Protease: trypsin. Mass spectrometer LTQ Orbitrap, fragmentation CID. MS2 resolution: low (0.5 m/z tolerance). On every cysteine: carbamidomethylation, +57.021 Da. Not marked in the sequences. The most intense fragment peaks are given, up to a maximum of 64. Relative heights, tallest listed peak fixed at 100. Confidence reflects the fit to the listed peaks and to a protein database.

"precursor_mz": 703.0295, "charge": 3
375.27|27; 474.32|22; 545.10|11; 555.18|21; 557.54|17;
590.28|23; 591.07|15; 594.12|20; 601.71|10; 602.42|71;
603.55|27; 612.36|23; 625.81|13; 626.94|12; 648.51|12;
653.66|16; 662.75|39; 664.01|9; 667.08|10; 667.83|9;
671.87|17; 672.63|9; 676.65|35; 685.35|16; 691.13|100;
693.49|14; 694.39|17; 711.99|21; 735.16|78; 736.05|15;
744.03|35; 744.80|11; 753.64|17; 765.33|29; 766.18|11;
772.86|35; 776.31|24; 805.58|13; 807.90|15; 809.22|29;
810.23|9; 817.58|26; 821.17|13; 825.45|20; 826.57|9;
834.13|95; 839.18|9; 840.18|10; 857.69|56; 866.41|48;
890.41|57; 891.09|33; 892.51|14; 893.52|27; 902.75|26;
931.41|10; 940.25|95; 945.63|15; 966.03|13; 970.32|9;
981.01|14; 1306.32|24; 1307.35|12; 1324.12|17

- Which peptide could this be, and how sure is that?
  EVVLDEATAANKTYGAVAER
Chance of being right: 99%

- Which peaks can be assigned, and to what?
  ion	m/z
y3	375.27
y4	474.32
y10 2+	555.18
b11 2+	557.54
y11 2+	590.28
y6	602.42
y6 M+1	603.55
y12 2+	625.81
b13 2+	671.87
y13 2+	676.65
b6	685.35
y14 2+	711.99
b14 2+	753.64
y7	765.33
y7 M+1	766.18
y15 2+	776.31
b16 2+	817.58
y16 2+	834.13
b8	857.69
y8	866.41
y17 2+	890.41
b18-H2O 2+	893.52
b18 2+	902.75
y18 2+	940.25

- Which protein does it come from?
  Putative spermidine/putrescine transport system substrate-binding protein (C8U37_11317, A0A2T5IIH0), residues 312 to 331.